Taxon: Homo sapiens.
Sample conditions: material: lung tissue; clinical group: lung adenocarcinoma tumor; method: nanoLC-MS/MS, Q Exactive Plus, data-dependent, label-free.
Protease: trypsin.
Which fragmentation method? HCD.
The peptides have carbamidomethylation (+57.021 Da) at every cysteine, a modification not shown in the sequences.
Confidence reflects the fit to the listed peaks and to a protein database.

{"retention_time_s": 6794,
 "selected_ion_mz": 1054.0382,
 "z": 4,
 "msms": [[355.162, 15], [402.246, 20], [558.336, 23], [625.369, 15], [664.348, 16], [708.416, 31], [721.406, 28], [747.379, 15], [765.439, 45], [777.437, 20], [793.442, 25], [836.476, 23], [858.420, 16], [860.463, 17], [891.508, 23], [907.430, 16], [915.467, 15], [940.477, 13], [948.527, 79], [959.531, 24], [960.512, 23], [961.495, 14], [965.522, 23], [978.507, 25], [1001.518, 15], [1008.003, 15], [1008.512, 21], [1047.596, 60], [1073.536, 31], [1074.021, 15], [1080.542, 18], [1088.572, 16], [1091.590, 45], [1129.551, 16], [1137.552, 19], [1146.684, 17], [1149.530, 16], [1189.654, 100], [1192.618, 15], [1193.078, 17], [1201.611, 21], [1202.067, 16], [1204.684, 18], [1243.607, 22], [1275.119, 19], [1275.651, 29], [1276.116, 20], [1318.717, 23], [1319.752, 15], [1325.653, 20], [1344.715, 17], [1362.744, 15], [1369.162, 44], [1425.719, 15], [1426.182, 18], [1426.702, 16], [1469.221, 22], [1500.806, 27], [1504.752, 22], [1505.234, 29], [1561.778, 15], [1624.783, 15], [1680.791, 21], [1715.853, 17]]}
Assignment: KYSVWIGGSILASLSTFQQMWISKQEYDEAGPSIVHR selected as M+1
Reliability: highly likely, 90%
Other candidates: none close
Mods: none; Molecular formula: C192H291N49O56S; Calculated monoisotopic mass: 4211.1150 Da; Bond coverage: 21 of 36; Observed mass: 4212.124 Da (M+1 peak); Stretches of unproven order: K1-W5, G7-S9, F17-Q18, S23-E26, P32-R37
Annotated peaks: 355.162: int. EAGP, 664.348: b5, 708.416: y6, 765.439: y7, 777.437: b6, 836.476: y8, 858.420: y15(2+), 960.512: b9-18, 961.495: b9-17, 965.522: y9, 978.507: b9, 1008.003: y17(2+), 1008.512: y17(2+) iso1, 1073.536: y18(2+), 1080.542: y10, 1091.590: b10, 1137.552: y19(2+), 1192.618: b21(2+), 1193.078: y20-17(2+), 1204.684: b11, 1243.607: y11, 1275.119: y21(2+), 1325.653: y22(2+), 1344.715: b13-18, 1362.744: b13, 1369.162: y23(2+), 1425.719: y24(2+), 1469.221: y25(2+), 1504.752: y26(2+), 1715.853: y15